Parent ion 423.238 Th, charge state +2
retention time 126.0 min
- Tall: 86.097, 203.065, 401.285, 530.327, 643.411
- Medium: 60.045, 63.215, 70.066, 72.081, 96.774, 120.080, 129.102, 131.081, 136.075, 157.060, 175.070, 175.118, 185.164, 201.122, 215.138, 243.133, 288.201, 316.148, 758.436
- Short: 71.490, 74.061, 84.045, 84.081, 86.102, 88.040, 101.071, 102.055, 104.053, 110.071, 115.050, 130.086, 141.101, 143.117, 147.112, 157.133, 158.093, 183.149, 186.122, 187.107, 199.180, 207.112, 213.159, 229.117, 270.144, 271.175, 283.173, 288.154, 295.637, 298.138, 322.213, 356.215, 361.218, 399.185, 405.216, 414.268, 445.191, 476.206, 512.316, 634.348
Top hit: SDLELIR
Probability: 0.99
Other candidates: nothing close
PTMs: none; Chemical formula: C36H64N10O13; Theoretical neutral mass: 844.4654 Da; Matched intensity: 69%; Bond coverage: 6 of 6; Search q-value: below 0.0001; Precursor neutral mass: 844.461 Da
Peak assignments: y1 +R = 175.118; y2 +I = 288.201; y3 +L = 401.285; y4 +E = 530.327; y5 +L = 643.411; y6 +D = 758.436; b2 +SD = 203.065; b3 +L = 316.148; b4 +E = 445.191; y1-NH3 = 158.093; y2-NH3 = 271.175; y4-H2O = 512.316; b3-H2O = 298.138; a1 = 60.045; a2 = 175.070; a3 = 288.154; int. DL-CO = 201.122; int. LE-CO = 215.138; int. DL = 229.117; int. LE = 243.133; int. LEL = 356.215; imm. E-H2O = 84.045; imm. L/I = 86.097; imm. D = 88.040; imm. E = 102.055

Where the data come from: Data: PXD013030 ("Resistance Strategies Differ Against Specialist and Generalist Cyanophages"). The sample: organism: Synechococcus; treatment: cyanophage infection. The sample was digested using trypsin. Instrument and fragmentation method: Q Exactive, HCD.